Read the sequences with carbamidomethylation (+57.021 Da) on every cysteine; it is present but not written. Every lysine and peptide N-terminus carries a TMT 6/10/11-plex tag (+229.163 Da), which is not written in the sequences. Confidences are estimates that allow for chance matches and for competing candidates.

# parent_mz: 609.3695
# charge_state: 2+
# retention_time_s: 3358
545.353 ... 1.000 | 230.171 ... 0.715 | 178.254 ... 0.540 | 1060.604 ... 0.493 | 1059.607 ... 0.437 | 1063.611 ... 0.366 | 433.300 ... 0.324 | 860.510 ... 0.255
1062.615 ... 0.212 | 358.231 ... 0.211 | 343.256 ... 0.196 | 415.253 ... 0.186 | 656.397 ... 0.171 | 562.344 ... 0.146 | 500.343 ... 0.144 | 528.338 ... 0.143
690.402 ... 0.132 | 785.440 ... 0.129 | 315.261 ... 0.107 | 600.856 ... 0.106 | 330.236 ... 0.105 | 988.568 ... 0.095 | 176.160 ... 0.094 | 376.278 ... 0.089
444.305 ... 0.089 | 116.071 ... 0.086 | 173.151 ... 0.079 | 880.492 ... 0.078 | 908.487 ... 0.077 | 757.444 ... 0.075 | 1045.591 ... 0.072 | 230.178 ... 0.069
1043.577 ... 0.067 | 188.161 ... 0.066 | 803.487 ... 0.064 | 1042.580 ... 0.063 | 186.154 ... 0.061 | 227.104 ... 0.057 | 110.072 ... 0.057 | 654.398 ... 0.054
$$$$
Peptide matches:
- QGLQEGK (prob. 99%)
Modified residues: only the fixed ones | Formula: C47[13C]8H94N12[15N]2O16 | Intensity explained: 40% | Backbone bonds with an ion: 6 of 6 | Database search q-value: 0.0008 | Organism: Desulfitobacterium hafniense | Observed mass: 1216.724 Da
Peak assignments:
230.171,intact tag
330.236,a1
358.231,b1
376.278,y1
415.253,b2
433.300,y2
500.343,a3
528.338,b3
562.344,y3
600.856,prec-NH3++
656.397,b4
690.402,y4
757.444,a5
785.440,b5
803.487,y5
860.510,y6

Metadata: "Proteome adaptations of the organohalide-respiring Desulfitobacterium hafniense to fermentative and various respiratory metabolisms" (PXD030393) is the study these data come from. This sample is of Desulfitobacterium hafniense DCB-2 origin. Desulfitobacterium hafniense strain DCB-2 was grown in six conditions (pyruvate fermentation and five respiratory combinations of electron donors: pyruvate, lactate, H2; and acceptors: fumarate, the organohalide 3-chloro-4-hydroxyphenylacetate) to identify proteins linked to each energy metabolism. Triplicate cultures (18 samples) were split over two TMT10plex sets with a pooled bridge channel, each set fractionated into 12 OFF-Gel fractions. Proteins were cut into peptides with trypsin. Spectra were acquired by HCD fragmentation; the instrument was Orbitrap Fusion Lumos.